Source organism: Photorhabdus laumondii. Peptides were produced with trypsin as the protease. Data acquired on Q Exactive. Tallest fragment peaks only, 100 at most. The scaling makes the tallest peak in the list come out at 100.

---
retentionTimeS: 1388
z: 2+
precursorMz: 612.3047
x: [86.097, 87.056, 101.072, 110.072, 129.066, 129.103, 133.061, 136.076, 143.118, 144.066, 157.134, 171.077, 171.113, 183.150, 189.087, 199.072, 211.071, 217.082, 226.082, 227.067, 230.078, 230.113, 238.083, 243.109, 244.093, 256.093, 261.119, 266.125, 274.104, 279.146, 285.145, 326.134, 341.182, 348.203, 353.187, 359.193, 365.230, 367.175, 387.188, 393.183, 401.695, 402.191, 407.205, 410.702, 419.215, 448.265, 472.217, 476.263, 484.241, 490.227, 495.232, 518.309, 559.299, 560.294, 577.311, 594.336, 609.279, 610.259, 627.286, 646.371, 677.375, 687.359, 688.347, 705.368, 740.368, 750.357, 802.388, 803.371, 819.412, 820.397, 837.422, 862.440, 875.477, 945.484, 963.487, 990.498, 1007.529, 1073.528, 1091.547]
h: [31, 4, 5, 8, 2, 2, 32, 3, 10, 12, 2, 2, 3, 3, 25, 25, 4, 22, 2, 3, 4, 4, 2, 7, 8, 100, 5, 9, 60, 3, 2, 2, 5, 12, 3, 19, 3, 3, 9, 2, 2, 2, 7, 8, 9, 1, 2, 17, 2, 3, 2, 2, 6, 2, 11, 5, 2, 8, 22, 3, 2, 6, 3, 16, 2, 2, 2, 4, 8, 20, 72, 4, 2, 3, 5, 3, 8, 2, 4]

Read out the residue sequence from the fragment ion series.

Precursor (2+) at m/z 612.3047: neutral mass 1222.595 Da.

Reading from the C-terminal end, the y series starts at water plus a proton (19.018):
y1 133.061: +114.043 = N
y2 261.119: +128.058 = Q
y4 490.227: +229.108 = a mass that would fit Q + T
y5 627.286: +137.059 = H
y6 740.368: +113.082 = L/I
y7 837.422: +97.054 = P
y9 1007.529: +170.107 = a mass that would fit A + V, or G + L/I
Between the last y ion and the whole peptide (MH+): 216.07 = a mass that would fit D + T, or E + S

b series (read from the N-terminus; start 1.007, a proton):
b2 217.082: +216.075 = a mass that would fit D + T, or E + S
b3 274.104: +57.022 = G
b4 387.188: +113.084 = L/I
b5 484.241: +97.053 = P
b? 862.440: +378.199 = residues left unassigned
b? 963.487: +101.047 = T
b? 1091.547: +128.060 = Q
Remainder from the last b ion to MH+ minus water: 114.04 = N

Between the cleavages of b 862.440 and y 490.227, by the precursor mass: 128.06 = Q

The steps fix [216.075 Da]GLPLHQTQN, where a mass stands for residues that they leave open. Read L as L or I.

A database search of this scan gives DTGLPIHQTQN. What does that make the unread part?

- DT: calculated 216.075, observed 216.075
The whole peptide comes to 1222.594 Da, against 1222.595 measured.

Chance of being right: 0.99
Annotation: 86.10 is imm L/I; 87.06 is imm N; 101.07 is imm Q; 110.07 is imm H; 133.06 is y1; 143.12 is internal GL-CO; 171.11 is internal GL; 189.09 is a2; 199.07 is b2-H2O; 217.08 is b2; 230.11 is internal QT; 243.11 is y2-H2O; 244.09 is y2-NH3; 256.09 is b3-H2O; 261.12 is y2; 266.13 is internal HQ; 274.10 is b3; 348.20 is internal PIH; 359.19 is a4; 367.18 is internal HQT; 387.19 is b4; 410.70 is y7-NH3(2+); 419.22 is y7(2+); 472.22 is y4-H2O; 476.26 is internal PIHQ; 484.24 is b5; 490.23 is y4; 495.23 is internal HQTQ; 577.31 is internal PIHQT; 609.28 is y5-H2O; 610.26 is y5-NH3; 627.29 is y5; 705.37 is internal PIHQTQ; 740.37 is y6; 819.41 is y7-H2O; 820.40 is y7-NH3; 837.42 is y7; 862.44 is b8; 945.48 is b9-H2O; 963.49 is b9; 990.50 is y9-NH3; 1007.53 is y9; 1091.55 is b10